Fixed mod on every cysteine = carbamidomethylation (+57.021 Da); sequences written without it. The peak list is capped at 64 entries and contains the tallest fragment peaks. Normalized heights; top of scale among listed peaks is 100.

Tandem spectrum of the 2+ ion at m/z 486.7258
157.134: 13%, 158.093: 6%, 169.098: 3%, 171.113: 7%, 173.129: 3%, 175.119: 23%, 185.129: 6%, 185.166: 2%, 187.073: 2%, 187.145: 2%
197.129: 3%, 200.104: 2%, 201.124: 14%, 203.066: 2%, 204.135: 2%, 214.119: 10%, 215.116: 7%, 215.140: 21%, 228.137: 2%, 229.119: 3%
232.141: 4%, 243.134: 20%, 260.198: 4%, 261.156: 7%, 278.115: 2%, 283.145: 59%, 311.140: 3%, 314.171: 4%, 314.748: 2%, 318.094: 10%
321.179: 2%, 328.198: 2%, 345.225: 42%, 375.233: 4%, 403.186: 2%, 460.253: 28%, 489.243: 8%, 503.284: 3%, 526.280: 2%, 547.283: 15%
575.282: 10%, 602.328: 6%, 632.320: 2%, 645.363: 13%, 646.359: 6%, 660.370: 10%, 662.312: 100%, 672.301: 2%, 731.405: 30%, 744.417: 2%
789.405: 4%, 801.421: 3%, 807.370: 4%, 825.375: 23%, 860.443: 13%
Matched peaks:
* 158.093 = y1-NH3
* 171.113 = int. LG
* 175.119 = y1
* 201.124 = int. DL-CO
* 203.066 = int. SD
* 215.116 = y2-NH3
* 229.119 = int. DL
* 232.141 = y2
* 283.145 = a2
* 311.140 = b2
* 318.094 = int. SDD
* 328.198 = y3-NH3
* 345.225 = y3
* 460.253 = y4
* 575.282 = y5
* 662.312 = y6
* 807.370 = y7-H2O
* 825.375 = y7
First choice: FYSDDLGR
ID confidence: confident, 99%
Mods: none; Elemental formula: C43H61N11O15; Calculated mass: 971.4349 Da; Matched intensity: 59%; Source protein: RK28, ribosomal protein 28, 50S large ribosomal subunit, chloroplast (RK28, B5YNJ8); Neutral mass: 971.437 Da; Order taken from the database: none

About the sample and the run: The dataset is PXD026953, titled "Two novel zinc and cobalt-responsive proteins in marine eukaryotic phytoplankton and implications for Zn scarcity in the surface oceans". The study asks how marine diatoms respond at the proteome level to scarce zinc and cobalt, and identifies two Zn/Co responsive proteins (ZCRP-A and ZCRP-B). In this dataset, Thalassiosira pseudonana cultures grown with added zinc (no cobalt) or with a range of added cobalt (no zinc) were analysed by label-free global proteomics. Log-phase biomass pooled from duplicate cultures; SDS/HEPES lysis, DTT/iodoacetamide, magnetic bead (SP3-like) cleanup, overnight trypsin digestion; reverse-phase LC-MS/MS on a Q Exactive, technical triplicate injections, spectral counting. Sample conditions: organism: Thalassiosira pseudonana; strain: CCMP1335; material: whole cells; treatment: cobalt added (no zinc); time: log phase; medium: EDTA-buffered trace metal seawater medium. Enzyme used for proteolysis: trypsin. Instrument for these spectra: Q Exactive.